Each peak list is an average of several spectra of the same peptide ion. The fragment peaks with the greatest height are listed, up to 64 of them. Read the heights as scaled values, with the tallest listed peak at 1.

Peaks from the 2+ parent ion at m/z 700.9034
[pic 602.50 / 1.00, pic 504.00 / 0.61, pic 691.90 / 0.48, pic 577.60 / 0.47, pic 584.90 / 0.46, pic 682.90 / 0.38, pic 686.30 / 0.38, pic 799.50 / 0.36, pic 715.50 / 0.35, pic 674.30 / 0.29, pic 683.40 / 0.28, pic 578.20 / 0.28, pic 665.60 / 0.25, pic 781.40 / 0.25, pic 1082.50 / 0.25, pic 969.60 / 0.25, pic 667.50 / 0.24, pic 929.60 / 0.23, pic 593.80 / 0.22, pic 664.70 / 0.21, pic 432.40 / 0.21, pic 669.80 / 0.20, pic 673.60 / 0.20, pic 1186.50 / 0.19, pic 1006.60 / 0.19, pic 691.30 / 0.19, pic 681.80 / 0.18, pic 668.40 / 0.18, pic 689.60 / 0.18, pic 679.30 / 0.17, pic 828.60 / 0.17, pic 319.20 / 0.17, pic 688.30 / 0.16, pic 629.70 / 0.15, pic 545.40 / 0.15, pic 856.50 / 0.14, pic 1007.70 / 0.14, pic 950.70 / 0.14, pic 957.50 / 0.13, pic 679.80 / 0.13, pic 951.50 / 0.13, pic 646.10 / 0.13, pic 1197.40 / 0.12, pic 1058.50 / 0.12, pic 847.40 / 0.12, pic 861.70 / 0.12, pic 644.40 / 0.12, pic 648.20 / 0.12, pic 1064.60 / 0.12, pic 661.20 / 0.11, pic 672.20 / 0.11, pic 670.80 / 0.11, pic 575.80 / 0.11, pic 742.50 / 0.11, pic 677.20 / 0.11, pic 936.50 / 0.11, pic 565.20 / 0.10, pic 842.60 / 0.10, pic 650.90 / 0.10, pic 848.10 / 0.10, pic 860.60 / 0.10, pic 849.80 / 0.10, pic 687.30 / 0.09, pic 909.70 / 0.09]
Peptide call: ITQETLLGLLDGK, 99%
Modifications: none
Elemental formula: C62H109N15O21
Matched peaks:
- 602.50: y6
- 691.90: prec-H2O(2+)
- 686.30: b6
- 799.50: b7
- 715.50: y7
- 781.40: b7-H2O
- 1082.50: b10
- 969.60: b9
- 929.60: y9
- 432.40: y4
- 828.60: y8
- 319.20: y3
- 545.40: y5
- 856.50: b8
- 1058.50: y10
- 644.40: y12(2+)
- 1064.60: b10-H2O
- 687.30: b6 iso1

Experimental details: Taxonomy: Schizosaccharomyces pombe. MS2 fragmentation method: CID. Low-resolution MS/MS; allow 0.5 m/z on fragment masses.